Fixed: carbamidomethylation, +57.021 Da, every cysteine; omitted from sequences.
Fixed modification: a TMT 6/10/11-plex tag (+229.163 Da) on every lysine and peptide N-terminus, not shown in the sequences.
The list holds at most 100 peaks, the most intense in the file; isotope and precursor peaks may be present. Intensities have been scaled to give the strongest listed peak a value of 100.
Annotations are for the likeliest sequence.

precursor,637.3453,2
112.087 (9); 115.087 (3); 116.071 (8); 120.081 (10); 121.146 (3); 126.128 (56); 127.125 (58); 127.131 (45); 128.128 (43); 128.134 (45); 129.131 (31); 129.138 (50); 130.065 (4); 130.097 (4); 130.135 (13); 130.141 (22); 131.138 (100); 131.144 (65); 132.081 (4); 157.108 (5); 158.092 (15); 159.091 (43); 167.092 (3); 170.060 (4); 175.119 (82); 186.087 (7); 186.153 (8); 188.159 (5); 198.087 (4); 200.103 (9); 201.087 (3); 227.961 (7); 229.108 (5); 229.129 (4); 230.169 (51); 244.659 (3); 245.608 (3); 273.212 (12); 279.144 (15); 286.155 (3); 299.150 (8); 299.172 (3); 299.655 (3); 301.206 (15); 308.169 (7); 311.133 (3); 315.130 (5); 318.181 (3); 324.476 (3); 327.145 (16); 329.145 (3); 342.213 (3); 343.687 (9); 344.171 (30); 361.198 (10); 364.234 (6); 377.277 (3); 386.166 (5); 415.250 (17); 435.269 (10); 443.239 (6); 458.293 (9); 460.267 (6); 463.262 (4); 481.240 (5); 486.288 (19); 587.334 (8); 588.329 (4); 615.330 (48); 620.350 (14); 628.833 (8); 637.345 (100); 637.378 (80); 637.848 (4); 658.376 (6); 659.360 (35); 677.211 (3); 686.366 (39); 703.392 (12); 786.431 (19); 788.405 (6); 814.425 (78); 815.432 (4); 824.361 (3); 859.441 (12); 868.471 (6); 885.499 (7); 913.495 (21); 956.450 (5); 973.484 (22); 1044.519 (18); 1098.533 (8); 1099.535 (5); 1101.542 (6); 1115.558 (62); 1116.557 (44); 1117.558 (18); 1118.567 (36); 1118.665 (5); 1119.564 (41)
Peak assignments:
175.119	y1
361.198	y2
460.267	y3
588.329	y4
659.360	y5
788.405	y6
859.441	y7
973.484	y8
301.206	b1
415.250	b2
486.288	b3
615.330	b4
686.366	b5
814.425	b6
913.495	b7
157.108	y1-H2O
158.092	y1-NH3
344.171	y2-NH3
443.239	y3-NH3
286.155	y4-NH3^2
956.450	y8-NH3
273.212	a1
458.293	a3
587.334	a4
658.376	a5
786.431	a6
885.499	a7
628.833	parent-NH3^2
637.345	parent^2
186.087	int(NA)
200.103	int(AQ)
201.087	int(AE)
299.172	int(AQV)
311.133	int(EAQ-H2O)
315.130	int(NAE)
329.145	int(EAQ)
386.166	int(NAEA)
112.087	imm R-NH3
159.091	imm W
230.169	intact tag
126.128	reporter ion
127.125	reporter ion
127.131	reporter ion
128.128	reporter ion
128.134	reporter ion
129.131	reporter ion
129.138	reporter ion
130.135	reporter ion
130.141	reporter ion
131.138	reporter ion
131.144	reporter ion
637.848	parent^2+i
815.432	b6+i
Possible peptides: {"ANAEAQVWR": "99%"}
PTMs: only the fixed ones
Calculated mass: 1272.6778 Da
Precursor error: -1.4 ppm
Backbone bonds with an ion: 8 of 8
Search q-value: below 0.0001
Observed mass: 1272.676 Da
Residues the ladder does not order: none

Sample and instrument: Origin (species): Drosophila melanogaster. The proteins underwent trypsin digestion. Setup: Orbitrap Fusion, HCD.